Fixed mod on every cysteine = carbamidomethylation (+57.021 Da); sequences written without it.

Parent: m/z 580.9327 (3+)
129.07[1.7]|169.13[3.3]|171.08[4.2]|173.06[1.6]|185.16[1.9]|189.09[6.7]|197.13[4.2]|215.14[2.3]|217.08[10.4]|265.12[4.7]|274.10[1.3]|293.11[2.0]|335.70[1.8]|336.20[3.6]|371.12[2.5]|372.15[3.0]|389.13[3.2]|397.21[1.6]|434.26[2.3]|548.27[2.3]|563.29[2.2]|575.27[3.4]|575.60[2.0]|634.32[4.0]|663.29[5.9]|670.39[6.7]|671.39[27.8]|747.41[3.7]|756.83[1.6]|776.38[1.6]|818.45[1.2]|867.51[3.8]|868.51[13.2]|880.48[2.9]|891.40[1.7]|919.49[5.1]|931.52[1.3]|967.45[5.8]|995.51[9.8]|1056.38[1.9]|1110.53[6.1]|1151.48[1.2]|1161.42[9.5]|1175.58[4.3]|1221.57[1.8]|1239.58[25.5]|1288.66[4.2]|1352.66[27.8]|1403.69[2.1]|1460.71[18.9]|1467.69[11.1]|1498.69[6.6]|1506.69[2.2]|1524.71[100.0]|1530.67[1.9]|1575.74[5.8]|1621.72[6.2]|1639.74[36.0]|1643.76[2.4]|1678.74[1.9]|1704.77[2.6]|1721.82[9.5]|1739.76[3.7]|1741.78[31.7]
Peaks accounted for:
m/z 880.48: y7+
m/z 995.51: y8+ +D
m/z 1110.53: y9+ +D
m/z 1239.58: y10+ +E
m/z 1352.66: y11+ +I
m/z 1467.69: y12+ +D
m/z 1524.71: y13+ +G
m/z 1639.74: y14+ +D
m/z 217.08: b2+ +TD
m/z 274.10: b3+ +G
m/z 389.13: b4+ +D
m/z 1175.58: y10-CH4SO+
m/z 1221.57: y10-H2O+
m/z 1288.66: y11-CH4SO+
m/z 1403.69: y12-CH4SO+
m/z 1460.71: y13-CH4SO+
m/z 1506.69: y13-H2O+
m/z 1575.74: y14-CH4SO+
m/z 1621.72: y14-H2O+
m/z 371.12: b4-H2O+
m/z 189.09: a2+
m/z 173.06: DG internal
Call: TDGDIEDDRLAAM[Oxidation]FR
Confidence in the match: firm
Monoisotopic mass: 1739.7785 Da | Error: -1.3 ppm | Intensity explained: 59% | Bond coverage: 8 of 14 | Source protein: Acetyl-CoA carboxylase 1 (Acaca, Q5SWU9) | Position in protein: 1294-1308 | Taxon: Mus musculus | Order taken from the database: R9-R15

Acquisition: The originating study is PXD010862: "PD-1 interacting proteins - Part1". The sample was obtained from Mus musculus. Experimental condition: material: CD4+ effector T cells; extract: Strep-Tactin affinity purification of PD-1 complexes. Protein digestion was performed with trypsin. Source instrument: Orbitrap Fusion Lumos. Fragments with a clear isotope pattern were recalculated as singly charged ions.